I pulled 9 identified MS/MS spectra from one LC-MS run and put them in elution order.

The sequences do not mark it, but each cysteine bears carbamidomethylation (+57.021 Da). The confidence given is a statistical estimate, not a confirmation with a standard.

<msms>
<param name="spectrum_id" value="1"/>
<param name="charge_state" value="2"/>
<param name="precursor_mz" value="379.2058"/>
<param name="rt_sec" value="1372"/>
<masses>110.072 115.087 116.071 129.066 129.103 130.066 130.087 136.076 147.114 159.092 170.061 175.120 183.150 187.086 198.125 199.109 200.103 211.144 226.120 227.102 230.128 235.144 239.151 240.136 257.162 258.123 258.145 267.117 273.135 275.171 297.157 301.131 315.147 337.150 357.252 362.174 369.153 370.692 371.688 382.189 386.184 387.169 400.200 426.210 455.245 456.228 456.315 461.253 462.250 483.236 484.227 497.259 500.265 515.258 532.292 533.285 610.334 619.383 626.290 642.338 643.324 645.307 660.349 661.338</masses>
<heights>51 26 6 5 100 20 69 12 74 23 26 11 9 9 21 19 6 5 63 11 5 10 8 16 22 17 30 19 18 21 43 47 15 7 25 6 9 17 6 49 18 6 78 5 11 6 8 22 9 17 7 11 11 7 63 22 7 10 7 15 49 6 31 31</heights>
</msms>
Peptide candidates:
#1 PQAWQK - 99%
Error: +6.8 ppm; Bond coverage: 5 of 5; Protein's organism: Homo sapiens; Measured neutral mass: 756.397 Da
Peaks accounted for: 147.11 is y1 +K; 275.17 is y2 +Q; 461.25 is y3 +W; 532.29 is y4 +A; 660.35 is y5 +Q; 226.12 is b2 +PQ; 297.16 is b3 +A; 483.24 is b4 +W; 129.10 is y1-H2O; 130.09 is y1-NH3; 257.16 is y2-H2O; 258.15 is y2-NH3; 643.32 is y5-NH3; 198.13 is a2; 455.25 is a4; 370.69 is parent-NH3 2+; 386.18 is internal-QAW; 159.09 is Imm-W

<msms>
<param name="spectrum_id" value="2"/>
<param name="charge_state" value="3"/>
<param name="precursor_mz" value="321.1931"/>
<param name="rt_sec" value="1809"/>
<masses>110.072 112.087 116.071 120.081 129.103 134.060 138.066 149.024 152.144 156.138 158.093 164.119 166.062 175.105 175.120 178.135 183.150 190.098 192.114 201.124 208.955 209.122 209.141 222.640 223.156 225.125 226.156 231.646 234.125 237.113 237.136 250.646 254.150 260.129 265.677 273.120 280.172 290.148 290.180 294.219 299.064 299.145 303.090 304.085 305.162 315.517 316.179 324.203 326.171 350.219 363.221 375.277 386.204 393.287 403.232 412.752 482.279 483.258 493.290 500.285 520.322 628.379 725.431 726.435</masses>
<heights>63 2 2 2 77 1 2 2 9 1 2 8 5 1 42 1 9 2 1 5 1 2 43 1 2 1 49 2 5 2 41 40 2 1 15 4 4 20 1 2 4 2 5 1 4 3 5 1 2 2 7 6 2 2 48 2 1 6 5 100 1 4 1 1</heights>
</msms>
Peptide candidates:
#1 HVPKPLDR - 99%
Error: +7.2 ppm; Bond coverage: 7 of 7; Protein's organism: Homo sapiens; Measured neutral mass: 960.557 Da
Peaks accounted for: 175.12 is y1 +R; 290.15 is y2 +D; 403.23 is y3 +L; 500.29 is y4 +P; 250.65 is y4 2+; 628.38 is y5 +K; 725.43 is y6 +P; 363.22 is y6 2+; 412.75 is y7 2+ +V; 237.14 is b2 +HV; 231.65 is b4 2+ +PK; 280.17 is b5 2+ +P; 158.09 is y1-NH3; 273.12 is y2-NH3; 386.20 is y3-NH3; 482.28 is y4-H2O; 483.26 is y4-NH3; 316.18 is b3-H2O; 222.64 is b4-H2O 2+; 209.14 is a2; 315.52 is parent-NH3 3+; 226.16 is internal-PK; 326.17 is internal-PLD; 110.07 is Imm-H; 112.09 is Imm-R-NH3

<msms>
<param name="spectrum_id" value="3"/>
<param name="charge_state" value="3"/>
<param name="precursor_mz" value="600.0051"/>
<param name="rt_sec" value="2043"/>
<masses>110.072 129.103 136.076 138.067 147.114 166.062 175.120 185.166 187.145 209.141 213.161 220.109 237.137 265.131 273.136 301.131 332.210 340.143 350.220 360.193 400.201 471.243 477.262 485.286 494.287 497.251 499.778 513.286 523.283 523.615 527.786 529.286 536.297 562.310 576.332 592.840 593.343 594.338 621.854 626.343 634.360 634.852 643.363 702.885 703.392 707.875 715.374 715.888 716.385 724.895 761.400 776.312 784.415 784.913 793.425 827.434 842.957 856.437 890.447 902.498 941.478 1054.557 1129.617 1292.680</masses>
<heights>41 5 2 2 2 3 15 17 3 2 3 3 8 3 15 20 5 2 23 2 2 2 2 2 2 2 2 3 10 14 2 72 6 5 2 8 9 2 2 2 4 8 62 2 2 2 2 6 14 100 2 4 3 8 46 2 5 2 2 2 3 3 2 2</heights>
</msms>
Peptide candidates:
#1 IVHYTILNNHVYRR - 99%
Error: +7.6 ppm; Bond coverage: 8 of 13; Protein's organism: Homo sapiens; Measured neutral mass: 1796.993 Da
Peaks accounted for: 175.12 is y1 +R; 494.29 is y3 +YR; 536.30 is y8 2+; 592.84 is y9 2+ +I; 643.36 is y10 2+ +T; 724.90 is y11 2+ +Y; 793.43 is y12 2+ +H; 529.29 is y12 3+; 842.96 is y13 2+ +V; 562.31 is y13 3+; 213.16 is b2 +IV; 350.22 is b3 +H; 513.29 is b4 +Y; 477.26 is y3-NH3; 576.33 is y4-NH3; 827.43 is y6-NH3; 941.48 is y7-NH3; 471.24 is y7-NH3 2+; 1054.56 is y8-NH3; 527.79 is y8-NH3 2+; 634.36 is y10-H2O 2+; 634.85 is y10-NH3 2+; 715.89 is y11-H2O 2+; 716.39 is y11-NH3 2+; 784.42 is y12-H2O 2+; 784.91 is y12-NH3 2+; 332.21 is b3-H2O; 185.17 is a2; 485.29 is a4; 209.14 is internal-VH-CO; 237.14 is internal-VH; 273.14 is internal-HY-CO; 301.13 is internal-HY; 400.20 is internal-VHY; 110.07 is Imm-H; 136.08 is Imm-Y; 593.34 is y9 2+ iso1

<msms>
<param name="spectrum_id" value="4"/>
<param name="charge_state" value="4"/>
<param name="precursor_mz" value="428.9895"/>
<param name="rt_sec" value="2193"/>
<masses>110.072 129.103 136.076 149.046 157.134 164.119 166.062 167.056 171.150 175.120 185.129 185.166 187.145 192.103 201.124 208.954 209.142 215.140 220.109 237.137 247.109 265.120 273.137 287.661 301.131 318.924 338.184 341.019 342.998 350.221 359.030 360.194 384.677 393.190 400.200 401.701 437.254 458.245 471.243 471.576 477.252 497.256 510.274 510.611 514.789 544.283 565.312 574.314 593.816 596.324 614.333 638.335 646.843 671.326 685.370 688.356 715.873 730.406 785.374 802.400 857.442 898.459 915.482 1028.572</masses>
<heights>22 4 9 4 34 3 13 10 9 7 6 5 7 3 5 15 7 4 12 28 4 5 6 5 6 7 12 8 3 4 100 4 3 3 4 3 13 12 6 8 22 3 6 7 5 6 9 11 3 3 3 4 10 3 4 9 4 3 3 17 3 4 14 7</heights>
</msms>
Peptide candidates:
#1 AIVHYTILNNHVYR - 99%
Error: +7.6 ppm; Bond coverage: 12 of 13; Protein's organism: Homo sapiens; Measured neutral mass: 1711.929 Da
Peaks accounted for: 175.12 is y1 +R; 338.18 is y2 +Y; 437.25 is y3 +V; 574.31 is y4 +H; 287.66 is y4 2+; 688.36 is y5 +N; 802.40 is y6 +N; 401.70 is y6 2+; 915.48 is y7 +L; 458.25 is y7 2+; 1028.57 is y8 +I; 514.79 is y8 2+; 565.31 is y9 2+ +T; 646.84 is y10 2+ +Y; 477.25 is y11 3+ +H; 510.27 is y12 3+ +V; 185.13 is b2 +AI; 685.37 is b6; 671.33 is y5-NH3; 785.37 is y6-NH3; 393.19 is y6-NH3 2+; 898.46 is y7-NH3; 638.34 is y10-NH3 2+; 157.13 is a2; 187.15 is internal-TI-CO; 209.14 is internal-VH-CO; 215.14 is internal-TI; 237.14 is internal-VH; 247.11 is internal-YT-H2O; 265.12 is internal-YT; 273.14 is internal-HY-CO; 301.13 is internal-HY; 350.22 is internal-IVH; 400.20 is internal-VHY; 110.07 is Imm-H; 136.08 is Imm-Y; 510.61 is y12 3+ iso1

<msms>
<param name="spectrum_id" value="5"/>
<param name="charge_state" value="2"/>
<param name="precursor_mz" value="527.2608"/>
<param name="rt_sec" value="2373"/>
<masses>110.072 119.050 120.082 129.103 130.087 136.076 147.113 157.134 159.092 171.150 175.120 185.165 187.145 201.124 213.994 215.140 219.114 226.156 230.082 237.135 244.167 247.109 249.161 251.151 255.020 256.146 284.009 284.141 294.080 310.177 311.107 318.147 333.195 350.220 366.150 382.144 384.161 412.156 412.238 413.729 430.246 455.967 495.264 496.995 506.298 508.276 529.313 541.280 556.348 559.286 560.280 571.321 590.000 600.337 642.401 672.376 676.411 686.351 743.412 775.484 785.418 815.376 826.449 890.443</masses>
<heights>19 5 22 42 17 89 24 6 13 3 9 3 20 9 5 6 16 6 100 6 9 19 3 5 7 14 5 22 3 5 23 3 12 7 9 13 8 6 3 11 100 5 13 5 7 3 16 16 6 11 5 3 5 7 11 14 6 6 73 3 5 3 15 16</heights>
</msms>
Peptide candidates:
#1 YM[+15.9949]ALEPWK - 99%
Error: +6.6 ppm; Bond coverage: 7 of 7; Protein's organism: Homo sapiens; Measured neutral mass: 1052.507 Da
Peaks accounted for: 147.11 is y1 +K; 333.20 is y2 +W; 430.25 is y3 +P; 559.29 is y4 +E; 672.38 is y5 +L; 743.41 is y6 +A; 890.44 is y7 +M[+15.9949]; 311.11 is b2 +YM[+15.9949]; 382.14 is b3 +A; 129.10 is y1-H2O; 130.09 is y1-NH3; 412.24 is y3-H2O; 541.28 is y4-H2O; 826.45 is y7-CH4SO; 247.11 is b2-CH4SO; 318.15 is b3-CH4SO; 495.26 is parent-CH4SO 2+; 256.15 is internal-PW-CO; 284.14 is internal-PW; 136.08 is Imm-Y; 159.09 is Imm-W

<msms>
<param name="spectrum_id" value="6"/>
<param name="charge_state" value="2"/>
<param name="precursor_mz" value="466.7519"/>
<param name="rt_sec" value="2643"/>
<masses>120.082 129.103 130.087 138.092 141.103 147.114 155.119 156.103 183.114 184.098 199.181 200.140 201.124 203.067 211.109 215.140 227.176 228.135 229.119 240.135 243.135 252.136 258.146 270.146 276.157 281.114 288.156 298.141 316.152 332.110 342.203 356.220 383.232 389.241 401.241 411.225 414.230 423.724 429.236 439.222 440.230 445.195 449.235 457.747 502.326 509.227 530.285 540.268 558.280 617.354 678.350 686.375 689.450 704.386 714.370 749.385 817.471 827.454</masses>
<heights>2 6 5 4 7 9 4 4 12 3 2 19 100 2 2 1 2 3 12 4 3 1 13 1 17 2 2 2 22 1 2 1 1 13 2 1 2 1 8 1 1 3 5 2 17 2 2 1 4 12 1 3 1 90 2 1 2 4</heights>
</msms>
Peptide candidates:
#1 N[+0.9840]LSDLLEK - 99%
Error: +3.2 ppm; Bond coverage: 7 of 7; Measured neutral mass: 931.489 Da
Peaks accounted for: 147.11 is y1 +K; 276.16 is y2 +E; 389.24 is y3 +L; 502.33 is y4 +L; 617.35 is y5 +D; 704.39 is y6 +S; 817.47 is y7 +L; 229.12 is b2 +N[+0.9840]L; 316.15 is b3 +S; 129.10 is y1-H2O; 130.09 is y1-NH3; 258.15 is y2-H2O; 686.38 is y6-H2O; 211.11 is b2-H2O; 298.14 is b3-H2O; 201.12 is a2; 288.16 is a3; 457.75 is parent-H2O 2+; 199.18 is internal-LL-CO; 203.07 is internal-SD; 215.14 is internal-LE-CO; 227.18 is internal-LL; 243.14 is internal-LE; 342.20 is internal-DLL; 356.22 is internal-LLE; 429.24 is internal-LSDL

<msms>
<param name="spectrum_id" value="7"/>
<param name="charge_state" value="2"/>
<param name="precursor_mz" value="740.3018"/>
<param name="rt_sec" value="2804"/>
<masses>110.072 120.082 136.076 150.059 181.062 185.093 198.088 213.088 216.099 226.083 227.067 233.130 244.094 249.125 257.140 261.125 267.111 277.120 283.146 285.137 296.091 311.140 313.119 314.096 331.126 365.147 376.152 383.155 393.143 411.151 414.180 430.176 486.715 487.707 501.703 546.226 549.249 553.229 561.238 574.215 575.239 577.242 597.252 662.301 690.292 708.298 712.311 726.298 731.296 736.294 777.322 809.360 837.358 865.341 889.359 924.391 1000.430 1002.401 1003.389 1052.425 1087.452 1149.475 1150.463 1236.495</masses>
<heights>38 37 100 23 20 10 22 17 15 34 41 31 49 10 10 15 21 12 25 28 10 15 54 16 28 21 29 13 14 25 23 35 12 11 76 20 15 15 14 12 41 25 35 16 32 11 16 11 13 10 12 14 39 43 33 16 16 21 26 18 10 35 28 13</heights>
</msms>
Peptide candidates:
#1 QDSPYYEHFYM - 99%
Error: +5.3 ppm; Bond coverage: 8 of 10; Protein's organism: Homo sapiens; Measured neutral mass: 1478.589 Da
Peaks accounted for: 150.06 is y1 +M; 313.12 is y2 +Y; 597.25 is y4 +HF; 726.30 is y5 +E; 889.36 is y6 +Y; 1052.43 is y7 +Y; 1149.48 is y8 +P; 575.24 is y8 2+; 244.09 is b2 +QD; 331.13 is b3 +S; 226.08 is b2-H2O; 227.07 is b2-NH3; 314.10 is b3-NH3; 411.15 is b4-NH3; 574.22 is b5-NH3; 736.29 is b6-H2O; 865.34 is b7-H2O; 1002.40 is b8-H2O; 1003.39 is b8-NH3; 501.70 is b8-H2O 2+; 1150.46 is b9-NH3; 216.10 is a2; 731.30 is parent-H2O 2+; 185.09 is internal-SP; 233.13 is internal-PY-CO; 257.14 is internal-HF-CO; 261.13 is internal-PY; 267.11 is internal-EH; 283.15 is internal-FY-CO; 285.14 is internal-HF; 311.14 is internal-FY; 414.18 is internal-EHF; 430.18 is internal-YEH; 553.23 is internal-PYYE; 577.24 is internal-YEHF; 690.29 is internal-PYYEH; 837.36 is internal-PYYEHF; 110.07 is Imm-H; 120.08 is Imm-F; 136.08 is Imm-Y

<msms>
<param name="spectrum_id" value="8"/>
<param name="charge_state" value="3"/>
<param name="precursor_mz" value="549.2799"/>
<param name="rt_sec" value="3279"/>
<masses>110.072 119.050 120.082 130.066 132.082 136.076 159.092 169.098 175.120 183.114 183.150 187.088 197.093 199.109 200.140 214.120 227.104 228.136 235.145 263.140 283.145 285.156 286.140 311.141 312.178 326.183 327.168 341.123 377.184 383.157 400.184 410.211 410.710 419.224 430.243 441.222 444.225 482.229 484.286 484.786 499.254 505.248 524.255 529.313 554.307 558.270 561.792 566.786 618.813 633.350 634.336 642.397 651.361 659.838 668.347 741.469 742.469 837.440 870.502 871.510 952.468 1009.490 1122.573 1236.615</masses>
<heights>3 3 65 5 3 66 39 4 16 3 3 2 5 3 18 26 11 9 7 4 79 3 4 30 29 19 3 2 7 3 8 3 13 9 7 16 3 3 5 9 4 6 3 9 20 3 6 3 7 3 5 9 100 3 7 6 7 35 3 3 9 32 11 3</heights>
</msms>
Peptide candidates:
#1 FYVNLGDWPLEHR - 99%
Error: +7.9 ppm; Bond coverage: 11 of 12; Protein's organism: Homo sapiens; Measured neutral mass: 1644.818 Da
Peaks accounted for: 175.12 is y1 +R; 312.18 is y2 +H; 441.22 is y3 +E; 554.31 is y4 +L; 651.36 is y5 +P; 326.18 is y5 2+; 837.44 is y6 +W; 419.22 is y6 2+; 952.47 is y7 +D; 1009.49 is y8 +G; 505.25 is y8 2+; 1122.57 is y9 +L; 561.79 is y9 2+; 1236.62 is y10 +N; 618.81 is y10 2+; 668.35 is y11 2+ +V; 311.14 is b2 +FY; 410.21 is b3 +V; 524.26 is b4 +N; 633.35 is y5-H2O; 634.34 is y5-NH3; 410.71 is y6-NH3 2+; 659.84 is y11-NH3 2+; 283.15 is a2; 200.14 is internal-NL-CO; 214.12 is internal-VN; 228.14 is internal-NL; 235.15 is internal-YV-CO; 263.14 is internal-YV; 285.16 is internal-NLG; 286.14 is internal-LGD; 377.18 is internal-YVN; 400.18 is internal-NLGD; 110.07 is Imm-H; 120.08 is Imm-F; 136.08 is Imm-Y; 159.09 is Imm-W

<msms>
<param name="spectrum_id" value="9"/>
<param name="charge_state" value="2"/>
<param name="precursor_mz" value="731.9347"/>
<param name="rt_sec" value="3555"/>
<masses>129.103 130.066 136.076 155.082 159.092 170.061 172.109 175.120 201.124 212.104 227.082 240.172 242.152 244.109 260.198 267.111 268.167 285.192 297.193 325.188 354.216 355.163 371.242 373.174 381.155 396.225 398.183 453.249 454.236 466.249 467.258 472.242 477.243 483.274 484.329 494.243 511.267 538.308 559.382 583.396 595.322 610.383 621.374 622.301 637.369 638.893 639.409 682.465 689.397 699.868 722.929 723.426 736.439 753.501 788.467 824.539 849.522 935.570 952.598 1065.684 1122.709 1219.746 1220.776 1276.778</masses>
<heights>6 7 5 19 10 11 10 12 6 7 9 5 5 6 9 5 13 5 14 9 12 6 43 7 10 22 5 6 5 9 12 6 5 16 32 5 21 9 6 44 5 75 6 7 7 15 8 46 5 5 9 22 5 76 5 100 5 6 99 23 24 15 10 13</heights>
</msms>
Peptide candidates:
#1 WGPGLQAAVVLPVR - 99%
Error: +6.3 ppm; Bond coverage: 12 of 13; Protein's organism: Homo sapiens; Measured neutral mass: 1461.855 Da
Peaks accounted for: 175.12 is y1 +R; 371.24 is y3 +PV; 484.33 is y4 +L; 583.40 is y5 +V; 682.47 is y6 +V; 753.50 is y7 +A; 824.54 is y8 +A; 952.60 is y9 +Q; 1065.68 is y10 +L; 1122.71 is y11 +G; 1219.75 is y12 +P; 610.38 is y12 2+; 1276.78 is y13 +G; 638.89 is y13 2+; 244.11 is b2 +WG; 398.18 is b4 +PG; 511.27 is b5 +L; 354.22 is y3-NH3; 935.57 is y9-NH3; 622.30 is b6-NH3; 483.27 is a5; 722.93 is parent-H2O 2+; 723.43 is parent-NH3 2+; 155.08 is internal-GP; 212.10 is internal-GPG; 242.15 is internal-LQ; 268.17 is internal-PGL; 325.19 is internal-GPGL; 396.23 is internal-PGLQ; 159.09 is Imm-W

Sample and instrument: Sample species: Homo sapiens. The experiment used HCD for fragmentation.